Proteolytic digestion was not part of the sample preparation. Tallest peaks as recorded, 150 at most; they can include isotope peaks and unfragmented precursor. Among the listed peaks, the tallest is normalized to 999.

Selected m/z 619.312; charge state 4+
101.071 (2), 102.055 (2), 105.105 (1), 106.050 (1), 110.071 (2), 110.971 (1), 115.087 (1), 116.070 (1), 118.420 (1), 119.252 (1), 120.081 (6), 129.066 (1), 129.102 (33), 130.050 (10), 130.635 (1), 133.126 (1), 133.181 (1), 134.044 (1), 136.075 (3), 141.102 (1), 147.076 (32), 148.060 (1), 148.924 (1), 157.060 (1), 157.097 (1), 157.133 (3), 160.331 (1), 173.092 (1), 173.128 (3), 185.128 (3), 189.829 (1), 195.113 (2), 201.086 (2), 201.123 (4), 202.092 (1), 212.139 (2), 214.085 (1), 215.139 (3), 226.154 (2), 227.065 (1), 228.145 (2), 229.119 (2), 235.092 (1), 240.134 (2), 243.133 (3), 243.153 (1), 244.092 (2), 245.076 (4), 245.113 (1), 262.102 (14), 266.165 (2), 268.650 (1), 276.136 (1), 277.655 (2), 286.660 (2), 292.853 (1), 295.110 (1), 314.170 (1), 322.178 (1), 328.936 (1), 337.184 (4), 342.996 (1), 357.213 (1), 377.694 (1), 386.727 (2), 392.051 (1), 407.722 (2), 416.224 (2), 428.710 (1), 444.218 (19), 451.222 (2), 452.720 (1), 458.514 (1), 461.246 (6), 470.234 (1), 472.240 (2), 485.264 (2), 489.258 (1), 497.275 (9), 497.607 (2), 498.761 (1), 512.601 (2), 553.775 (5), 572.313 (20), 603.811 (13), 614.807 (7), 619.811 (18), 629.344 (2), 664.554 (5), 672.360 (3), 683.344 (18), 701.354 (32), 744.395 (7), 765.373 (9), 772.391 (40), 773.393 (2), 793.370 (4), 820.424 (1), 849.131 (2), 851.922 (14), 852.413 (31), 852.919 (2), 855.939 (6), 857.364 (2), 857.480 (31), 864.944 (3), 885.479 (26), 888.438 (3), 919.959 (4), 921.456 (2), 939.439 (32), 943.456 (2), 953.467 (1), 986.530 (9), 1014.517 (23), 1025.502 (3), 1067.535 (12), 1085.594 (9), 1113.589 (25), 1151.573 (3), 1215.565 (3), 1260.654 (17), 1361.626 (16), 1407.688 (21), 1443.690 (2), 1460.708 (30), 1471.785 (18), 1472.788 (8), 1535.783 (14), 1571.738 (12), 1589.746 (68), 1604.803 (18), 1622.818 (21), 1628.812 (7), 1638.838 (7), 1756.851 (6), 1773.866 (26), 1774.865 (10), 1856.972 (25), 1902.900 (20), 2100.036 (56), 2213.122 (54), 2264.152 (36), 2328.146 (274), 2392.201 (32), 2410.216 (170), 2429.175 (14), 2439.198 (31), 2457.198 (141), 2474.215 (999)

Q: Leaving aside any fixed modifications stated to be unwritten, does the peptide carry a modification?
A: Yes, the peptide is modified: oxidation on M12.

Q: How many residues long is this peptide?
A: Length: 21 residues.

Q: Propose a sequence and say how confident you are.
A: RASEKEAIEVFM[+15.9949]KSSFKDIDQ, 0.99

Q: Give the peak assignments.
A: imm(Q) 101.071, imm(E) 102.055, imm(F) 120.081, y1-H2O 129.066, y1-NH3 130.050, y1 147.076, b2 228.145, y2-H2O 244.092, y2-NH3 245.076, y2 262.102, b5-H2O++ 277.655, b5++ 286.660, int EAI 314.170, int KDI 357.213, b7-H2O++ 377.694, a4 416.224, b4 444.218, int KDID 472.240, b9-H2O++ 498.761, b13+++ 512.601, b5 572.313, precursor-H2O++++ 614.807, b6-H2O 683.344, b6 701.354, a7 744.395, y6 765.373, b7 772.391, b7 iso1 773.393, y14++ 851.922, y7 852.413, a8 857.480, b8 885.479, b16-H2O++ 919.959, y8 939.439, a9 986.530, b9 1014.517, y9 1067.535, a10 1085.594, b10 1113.589, b11 1260.654, y11 1361.626, b12 1407.688, y12-NH3 1443.690, y12 1460.708, b13-CH4SO 1471.785, b13-CH4SO iso1 1472.788, b13 1535.783, y13-H2O 1571.738, y13 1589.746, b14-H2O 1604.803, b14 1622.818, y14-CH4SO 1638.838, y15-NH3 1756.851, y15 1773.866, y15 iso1 1774.865, y16 1902.900, b18 2100.036, b19 2213.122, b20-CH4SO 2264.152, b20 2328.146, precursor 2474.215

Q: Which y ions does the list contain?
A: y1, y2, y6, y7, y8, y9, y11, y12, y13, y14, y15 and y16.